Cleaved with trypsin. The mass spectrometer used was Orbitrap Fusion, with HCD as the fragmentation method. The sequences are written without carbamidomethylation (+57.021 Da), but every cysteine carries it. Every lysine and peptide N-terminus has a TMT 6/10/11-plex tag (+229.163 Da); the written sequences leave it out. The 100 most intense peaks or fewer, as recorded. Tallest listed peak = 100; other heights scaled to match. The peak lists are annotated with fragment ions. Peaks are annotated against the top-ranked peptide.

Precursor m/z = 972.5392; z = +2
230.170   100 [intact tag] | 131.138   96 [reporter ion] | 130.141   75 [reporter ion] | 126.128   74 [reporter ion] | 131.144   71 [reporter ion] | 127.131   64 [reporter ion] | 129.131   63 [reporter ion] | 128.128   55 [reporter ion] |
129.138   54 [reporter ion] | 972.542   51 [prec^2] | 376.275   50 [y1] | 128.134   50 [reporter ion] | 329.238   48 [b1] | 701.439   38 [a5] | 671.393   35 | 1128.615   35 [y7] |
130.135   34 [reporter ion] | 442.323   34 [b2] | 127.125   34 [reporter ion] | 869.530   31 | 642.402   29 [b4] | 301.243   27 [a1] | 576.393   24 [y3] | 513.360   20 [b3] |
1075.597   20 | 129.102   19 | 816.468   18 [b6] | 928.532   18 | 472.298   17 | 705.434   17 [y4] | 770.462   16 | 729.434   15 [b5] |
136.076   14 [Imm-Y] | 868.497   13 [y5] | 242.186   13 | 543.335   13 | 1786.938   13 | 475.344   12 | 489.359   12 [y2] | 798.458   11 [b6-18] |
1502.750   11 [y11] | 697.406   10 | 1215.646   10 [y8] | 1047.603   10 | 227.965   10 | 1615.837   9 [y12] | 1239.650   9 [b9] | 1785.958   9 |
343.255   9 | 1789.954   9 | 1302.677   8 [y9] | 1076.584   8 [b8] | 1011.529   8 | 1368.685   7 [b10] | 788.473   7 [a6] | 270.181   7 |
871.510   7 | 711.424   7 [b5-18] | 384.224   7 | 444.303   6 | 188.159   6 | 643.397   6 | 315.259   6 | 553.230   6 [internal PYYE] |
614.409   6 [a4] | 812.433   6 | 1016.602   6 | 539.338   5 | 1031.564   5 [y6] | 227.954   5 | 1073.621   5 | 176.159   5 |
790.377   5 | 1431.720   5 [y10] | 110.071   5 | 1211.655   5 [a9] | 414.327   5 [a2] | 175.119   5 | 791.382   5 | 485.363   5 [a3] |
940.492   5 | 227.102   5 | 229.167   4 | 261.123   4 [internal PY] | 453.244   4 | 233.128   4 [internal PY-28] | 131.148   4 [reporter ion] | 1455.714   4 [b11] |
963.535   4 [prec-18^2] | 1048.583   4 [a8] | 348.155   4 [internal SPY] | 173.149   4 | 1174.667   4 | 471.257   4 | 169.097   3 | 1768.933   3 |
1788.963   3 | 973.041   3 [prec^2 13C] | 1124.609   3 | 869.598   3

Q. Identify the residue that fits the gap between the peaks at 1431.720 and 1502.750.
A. Measured gap 71.030 versus residue mass 71.037: a match to alanine (A).

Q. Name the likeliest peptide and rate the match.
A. VLAESSPYYESLK
Conf.: 99%
Other contenders: nothing close

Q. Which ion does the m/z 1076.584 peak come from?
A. It is b8 at m/z 1076.584: the first 8 residues (VLAESSPY), charge 1+.

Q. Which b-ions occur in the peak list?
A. b1, b2, b3, b4, b5, b6, b8, b9, b10 and b11.

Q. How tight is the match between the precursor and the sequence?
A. The calculated m/z equals 972.5401; accordingly, the error equals -1.0 ppm.